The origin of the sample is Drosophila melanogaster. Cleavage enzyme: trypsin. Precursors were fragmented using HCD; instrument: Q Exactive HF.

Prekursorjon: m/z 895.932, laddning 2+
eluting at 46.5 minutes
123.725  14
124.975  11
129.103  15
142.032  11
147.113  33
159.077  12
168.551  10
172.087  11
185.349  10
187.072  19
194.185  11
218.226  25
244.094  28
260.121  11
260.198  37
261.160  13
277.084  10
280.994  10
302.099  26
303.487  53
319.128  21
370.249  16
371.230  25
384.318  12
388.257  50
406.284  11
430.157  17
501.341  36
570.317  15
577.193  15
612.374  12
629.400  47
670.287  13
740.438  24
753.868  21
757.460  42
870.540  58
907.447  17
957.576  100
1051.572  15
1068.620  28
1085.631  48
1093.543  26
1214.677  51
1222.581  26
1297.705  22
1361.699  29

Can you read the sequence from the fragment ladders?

Given a precursor m/z of 895.932 and a charge of 2+, the neutral mass equals 1789.849 Da.

The y-ion series, read from the C-terminus, with a start of 19.018 (water plus a proton):
y1 147.113: +128.095 = K
y2 260.198: +113.085 = L/I
y3 388.257: +128.059 = Q
y4 501.341: +113.084 = L/I
y5 629.400: +128.059 = Q
y6 757.460: +128.060 = Q
y7 870.540: +113.080 = L/I
y8 957.576: +87.036 = S
y9 1085.631: +128.055 = Q
y10 1214.677: +129.046 = E
MH+ minus the last y ion: 576.18 = residues left unassigned

The b series goes from the N-terminus, and its starting value is a proton (1.007):
b? 187.072: +186.065 = a gap that fits W, or A + D, or E + G (order open)
b? 302.099: +115.027 = D
b? 430.157: +128.058 = Q
b? 577.193: +147.036 = M(+15.99)

What the steps support is <gap 186.065>DQM[Oxidation]EQSLQQLQLK; they leave the rest open. Read L as L or I.

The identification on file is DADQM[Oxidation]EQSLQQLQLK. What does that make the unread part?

DA accounts for the 186.065 gap (calc. 186.064).
Its calculated mass is 1789.852 Da, and the precursor gives 1789.849.

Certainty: firm, 99%
Interpreted peaks: y1-18 at 129.103 | y1 at 147.113 | a2 at 159.077 | b2 at 187.072 | int DQ at 244.094 | y2 at 260.198 | int M[Oxidation]E at 277.084 | b3 at 302.099 | y3-18 at 370.249 | y3-17 at 371.230 | y3 at 388.257 | b4 at 430.157 | y4 at 501.341 | b5 at 577.193 | y5-17 at 612.374 | y5 at 629.400 | y6-17 at 740.438 | y6 at 757.460 | y7 at 870.540 | y8 at 957.576 | y9 at 1085.631 | y10 at 1214.677